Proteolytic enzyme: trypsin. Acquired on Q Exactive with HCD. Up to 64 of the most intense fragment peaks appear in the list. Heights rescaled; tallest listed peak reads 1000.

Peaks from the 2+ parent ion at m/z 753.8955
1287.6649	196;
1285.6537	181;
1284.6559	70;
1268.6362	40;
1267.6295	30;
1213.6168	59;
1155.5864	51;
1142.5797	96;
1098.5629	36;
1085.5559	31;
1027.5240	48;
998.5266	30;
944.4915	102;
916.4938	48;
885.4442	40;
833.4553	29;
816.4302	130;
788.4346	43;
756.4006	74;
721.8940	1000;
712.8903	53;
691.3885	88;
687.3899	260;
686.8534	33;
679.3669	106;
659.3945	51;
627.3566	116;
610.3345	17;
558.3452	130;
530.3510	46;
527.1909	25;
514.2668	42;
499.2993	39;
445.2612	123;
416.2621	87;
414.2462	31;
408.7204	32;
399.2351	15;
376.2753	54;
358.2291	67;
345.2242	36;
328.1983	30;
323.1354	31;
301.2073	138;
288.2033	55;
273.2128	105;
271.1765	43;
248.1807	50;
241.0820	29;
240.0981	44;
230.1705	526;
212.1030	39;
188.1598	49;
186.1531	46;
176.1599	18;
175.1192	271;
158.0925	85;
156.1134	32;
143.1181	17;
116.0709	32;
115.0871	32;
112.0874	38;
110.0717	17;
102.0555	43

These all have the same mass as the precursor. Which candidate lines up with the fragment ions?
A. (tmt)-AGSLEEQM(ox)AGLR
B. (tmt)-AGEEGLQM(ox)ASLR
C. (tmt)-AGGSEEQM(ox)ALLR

A - (tmt)-AGSLEEQM(ox)AGLR.

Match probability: 0.99
Marked peaks:
ion	m/z
precursor-CH4SO²⁺	721.89
whole tag	230.17
y1	175.12
b5	687.39
b1	301.21
b4	558.35
b6	816.43
b3	445.26
y6-CH4SO	627.36
a1	273.21
b7	944.49
y11-CH4SO	1142.58
y4	416.26
y1-NH3	158.09
y7-CH4SO	756.40
b2	358.23
y2	288.20
b10-CH4SO	1155.59
a5	659.39
b8-CH4SO	1027.52
a7	916.49
a4	530.35
a6	788.43
imm(E)	102.06
y2-NH3	271.18
y8-CH4SO	885.44
y5-CH4SO	499.30
imm(R-NH3)	112.09
y3	345.22
b9-CH4SO	1098.56
y10-CH4SO	1085.56
y9-CH4SO	998.53
y3-NH3	328.20
y4-NH3	399.24